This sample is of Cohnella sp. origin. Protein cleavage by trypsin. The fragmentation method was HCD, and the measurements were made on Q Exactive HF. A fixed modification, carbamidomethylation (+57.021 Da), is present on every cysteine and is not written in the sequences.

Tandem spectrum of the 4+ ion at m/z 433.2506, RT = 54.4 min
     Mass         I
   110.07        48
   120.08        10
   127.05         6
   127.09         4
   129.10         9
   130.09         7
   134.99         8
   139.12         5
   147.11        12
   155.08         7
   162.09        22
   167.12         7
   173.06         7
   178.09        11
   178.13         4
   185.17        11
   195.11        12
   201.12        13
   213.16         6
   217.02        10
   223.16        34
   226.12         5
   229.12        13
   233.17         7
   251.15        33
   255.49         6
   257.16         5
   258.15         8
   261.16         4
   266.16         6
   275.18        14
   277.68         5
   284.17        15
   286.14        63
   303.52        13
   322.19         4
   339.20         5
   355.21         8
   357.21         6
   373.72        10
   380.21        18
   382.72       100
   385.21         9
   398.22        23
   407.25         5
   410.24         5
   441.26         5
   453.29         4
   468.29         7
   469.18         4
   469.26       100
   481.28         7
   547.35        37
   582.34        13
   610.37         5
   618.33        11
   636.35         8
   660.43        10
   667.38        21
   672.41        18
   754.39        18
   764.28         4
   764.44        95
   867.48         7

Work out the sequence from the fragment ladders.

Precursor record: m/z 433.2506 | charge 4+ | neutral mass 1728.973 Da.

Take water plus a proton (19.018) as the start and read the y series from the C-terminus:
y1 147.11: +128.09 = K
y2 284.17: +137.06 = H
y3 355.21: +71.04 = A
y4 468.29: +113.08 = L/I
y6 610.37: +142.08 = possibly A + A
y7 667.38: +57.01 = G
y8 764.44: +97.06 = P
How far from the last y ion to MH+? 965.54 = a stretch that the mass alone does not identify

b series, reading in from the N-terminus, initial value a proton (1.007):
b2 251.15: +250.14 = possibly H + L/I (order not shown)
b3 398.22: +147.07 = F
b4 469.26: +71.04 = A
b5 582.34: +113.08 = L/I
b7 754.39: +172.05 = possibly D + G (order not shown)
b8 867.48: +113.09 = L/I

Joining the ladders at b 867.48 and y 764.44: 99.07 = V

Putting the steps together: {250.14}FAL{172.05}LVPG{142.08}LAHK. This is not a full sequence. L stands for leucine or isoleucine, which have the same mass.

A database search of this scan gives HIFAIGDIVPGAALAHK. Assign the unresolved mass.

250.14 = HI (calculated 250.143)
172.05 = GD (calculated 172.048)
142.08 = AA (calculated 142.074)
Its calculated mass is 1728.968 Da, and the precursor gives 1728.973.

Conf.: secure, 99%
Peak labels: b4 = 469.26, y8++ = 382.72, y8 = 764.44, int IGD = 286.14, immonium H = 110.07, a2 = 223.16, b2 = 251.15, b3 = 398.22, y7 = 667.38, b7 = 754.39, b3-H2O = 380.21, y2 = 284.17, int DI-CO = 201.12, int DI = 229.12, b5 = 582.34, y1 = 147.11, int IV-CO = 185.17, immonium F = 120.08, y1-H2O = 129.10, int GDIV = 385.21, y3 = 355.21, int PGAALA = 481.28, int GD = 173.06, b8 = 867.48, y1-NH3 = 130.09, int IF-CO = 233.17, y4 = 468.29, int PG = 155.08, y8+++ = 255.49, int IV = 213.16, y2-H2O = 266.16, y6 = 610.37, int PGA = 226.12, a4 = 441.26, int PGAAL = 410.24, int PG-CO = 127.09, int IF = 261.16, int LAH = 322.19